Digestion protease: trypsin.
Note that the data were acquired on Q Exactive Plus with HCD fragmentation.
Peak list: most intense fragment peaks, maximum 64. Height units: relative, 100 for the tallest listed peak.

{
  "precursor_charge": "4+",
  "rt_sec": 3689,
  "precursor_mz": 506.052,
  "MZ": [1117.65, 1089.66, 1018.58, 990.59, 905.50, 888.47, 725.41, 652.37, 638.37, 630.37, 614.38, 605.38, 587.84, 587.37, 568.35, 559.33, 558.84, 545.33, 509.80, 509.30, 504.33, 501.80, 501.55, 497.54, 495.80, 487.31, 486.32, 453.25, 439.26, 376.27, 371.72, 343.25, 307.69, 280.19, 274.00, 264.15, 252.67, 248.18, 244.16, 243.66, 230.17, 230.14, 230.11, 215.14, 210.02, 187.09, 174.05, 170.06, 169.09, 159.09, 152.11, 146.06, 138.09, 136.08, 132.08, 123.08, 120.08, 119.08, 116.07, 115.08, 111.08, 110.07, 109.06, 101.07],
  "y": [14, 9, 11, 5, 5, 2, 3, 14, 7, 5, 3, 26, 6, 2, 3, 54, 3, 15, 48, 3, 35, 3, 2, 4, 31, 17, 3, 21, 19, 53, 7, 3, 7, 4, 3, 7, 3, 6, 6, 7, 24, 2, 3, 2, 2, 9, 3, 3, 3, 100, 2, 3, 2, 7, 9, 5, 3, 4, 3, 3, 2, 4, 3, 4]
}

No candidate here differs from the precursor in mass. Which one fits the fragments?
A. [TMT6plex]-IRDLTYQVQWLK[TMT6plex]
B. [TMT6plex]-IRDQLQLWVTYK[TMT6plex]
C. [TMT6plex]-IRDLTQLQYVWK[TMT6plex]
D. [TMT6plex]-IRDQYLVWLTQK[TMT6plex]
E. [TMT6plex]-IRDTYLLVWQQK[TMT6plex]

Option: D; peptide: [TMT6plex]-IRDQYLVWLTQK[TMT6plex]. b and y ions that find a matching peak: 4 for A, 5 for B, 4 for C, 15 for D and 6 for E.

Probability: 99%
Labelled peaks:
y_1	376.27
y_2	504.33
y_2++	252.67
y_3	605.38
b_1	343.25
b_3	614.38
b_3++	307.69
b_4++	371.72
b_5	905.50
b_5++	453.25
b_6	1018.58
b_6++	509.80
b_7	1117.65
b_7++	559.33
b_8++	652.37
y_2-H2O	486.32
y_2-NH3	487.31
y_2-NH3++	244.16
y_3-H2O	587.37
b_4-NH3	725.41
b_5-NH3	888.47
a_6	990.59
a_7	1089.66
precursor-H2O++++	501.55
precursor-NH3++++	501.80
internal-LT	215.14
internal-TQ	230.11
imm(Q)	101.07
imm(Y)	136.08
imm(W)	159.09
intact tag	230.17